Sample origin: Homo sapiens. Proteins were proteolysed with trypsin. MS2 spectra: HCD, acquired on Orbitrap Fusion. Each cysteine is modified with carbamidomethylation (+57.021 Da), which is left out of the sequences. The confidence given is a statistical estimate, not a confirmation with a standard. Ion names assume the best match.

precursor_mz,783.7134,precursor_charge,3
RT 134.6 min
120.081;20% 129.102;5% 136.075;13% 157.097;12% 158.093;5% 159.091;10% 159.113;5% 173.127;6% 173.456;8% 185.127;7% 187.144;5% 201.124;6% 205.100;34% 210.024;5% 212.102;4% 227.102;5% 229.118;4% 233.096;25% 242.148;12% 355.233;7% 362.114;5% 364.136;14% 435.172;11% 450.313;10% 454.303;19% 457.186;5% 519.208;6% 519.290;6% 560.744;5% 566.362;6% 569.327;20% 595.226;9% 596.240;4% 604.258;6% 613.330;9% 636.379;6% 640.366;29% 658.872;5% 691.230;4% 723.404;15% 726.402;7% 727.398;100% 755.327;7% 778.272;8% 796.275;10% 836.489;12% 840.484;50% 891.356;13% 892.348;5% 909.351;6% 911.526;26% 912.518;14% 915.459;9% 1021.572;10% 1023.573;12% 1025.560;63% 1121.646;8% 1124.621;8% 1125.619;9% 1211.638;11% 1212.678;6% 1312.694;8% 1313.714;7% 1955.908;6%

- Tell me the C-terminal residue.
  Arginine, written R.

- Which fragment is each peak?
  185.13: y1
242.15: y2
355.23: y3
454.30: y4
569.33: y5
640.37: y6
727.40: y7
840.48: y8
911.53: y9
1025.56: y10
1124.62: y11
1312.69: y13
233.10: b2
364.14: b3
435.17: b4
796.28: b8
909.35: b9
691.23: b7-H2O
778.27: b8-H2O
891.36: b9-H2O
205.10: a2
173.13: int. SI-CO
201.12: int. SI
362.11: int. CGGS
1125.62: y11 iso1

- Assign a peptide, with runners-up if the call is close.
  - TMMACGGSIQTSVNALSADVLGR(+10) 99%

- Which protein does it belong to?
  T-complex protein 1 subunit eta (CCT7, Q99832), residues 322 to 344.

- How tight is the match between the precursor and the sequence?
  Against the calculated m/z of 783.7127, the error is +0.9 ppm.

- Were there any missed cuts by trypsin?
  Count: 0.

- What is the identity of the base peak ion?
  The peak at m/z 727.398 is y7: the last 7 residues (SADVLGR), charge 1+.